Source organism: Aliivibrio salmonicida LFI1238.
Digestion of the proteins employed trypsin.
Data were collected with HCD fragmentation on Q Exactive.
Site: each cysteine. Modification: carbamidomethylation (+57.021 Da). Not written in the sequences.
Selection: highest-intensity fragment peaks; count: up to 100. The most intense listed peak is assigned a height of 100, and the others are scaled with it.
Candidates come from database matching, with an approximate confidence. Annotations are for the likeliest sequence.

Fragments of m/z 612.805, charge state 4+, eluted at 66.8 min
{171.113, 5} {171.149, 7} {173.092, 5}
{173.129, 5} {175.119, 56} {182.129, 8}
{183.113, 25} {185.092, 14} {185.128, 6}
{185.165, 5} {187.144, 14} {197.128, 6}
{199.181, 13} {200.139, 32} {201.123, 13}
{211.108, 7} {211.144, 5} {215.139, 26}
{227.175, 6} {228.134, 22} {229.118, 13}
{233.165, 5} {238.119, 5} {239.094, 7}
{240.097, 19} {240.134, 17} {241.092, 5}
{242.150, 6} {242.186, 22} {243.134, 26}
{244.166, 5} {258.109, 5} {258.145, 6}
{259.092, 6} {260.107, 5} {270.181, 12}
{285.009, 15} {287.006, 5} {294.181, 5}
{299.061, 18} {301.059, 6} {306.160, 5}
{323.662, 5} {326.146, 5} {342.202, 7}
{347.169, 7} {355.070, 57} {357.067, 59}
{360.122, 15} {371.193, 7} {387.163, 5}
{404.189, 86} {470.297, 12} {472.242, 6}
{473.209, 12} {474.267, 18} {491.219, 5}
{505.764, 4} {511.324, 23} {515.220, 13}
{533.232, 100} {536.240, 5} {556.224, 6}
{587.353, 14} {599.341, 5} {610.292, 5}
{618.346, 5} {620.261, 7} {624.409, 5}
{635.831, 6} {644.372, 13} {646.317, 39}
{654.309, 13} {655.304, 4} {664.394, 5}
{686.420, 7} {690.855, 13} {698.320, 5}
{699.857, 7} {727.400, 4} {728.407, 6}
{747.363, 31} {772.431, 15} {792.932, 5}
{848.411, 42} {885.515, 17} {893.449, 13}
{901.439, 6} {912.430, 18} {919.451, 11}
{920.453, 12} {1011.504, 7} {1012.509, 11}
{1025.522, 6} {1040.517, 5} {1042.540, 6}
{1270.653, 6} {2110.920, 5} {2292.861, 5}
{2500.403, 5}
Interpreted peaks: 175.119: y1+ +R; 347.169: y3+ +GD; 404.189: y4+ +G; 533.232: y5+ +E; 646.317: y6+ +L; 323.662: y6++; 747.363: y7+ +T; 848.411: y8+ +T; 919.451: y9+ +A; 228.134: b2+ +QV; 1270.653: b11+; 635.831: b11++; 699.857: b12++ +Q; 387.163: y4-NH3+; 515.220: y5-H2O+; 901.439: y9-H2O+; 211.108: b2-NH3+; 556.224: b5-NH3+; 912.430: b8-NH3+; 1011.504: b9-NH3+; 505.764: b9-H2O++; 690.855: b12-H2O++; 200.139: a2+; 173.092: internal AT; 173.129: internal TV-CO; 183.113: internal TV-H2O; 187.144: internal TL-CO; 197.128: internal TL-H2O; 201.123: internal TV; 215.139: internal TL; 229.118: internal VE; 240.097: internal EQ-H2O; 240.134: internal KE-H2O; 243.134: internal LE; 258.109: internal EQ; 258.145: internal KE; 260.107: internal QM; 342.202: internal EVL; 371.193: internal LEQ; 470.297: internal KEVL; 920.453: y9+ isotope
What it could be:
#1 QVEDTVKEVLEQMATTLEGGDR	secure, 99%
PTMs: none | Calculated monoisotopic mass: 2447.1850 Da | Intensity explained: 56% | Bond coverage: 11 of 21 | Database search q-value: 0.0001 | Measured neutral mass: 2447.191 Da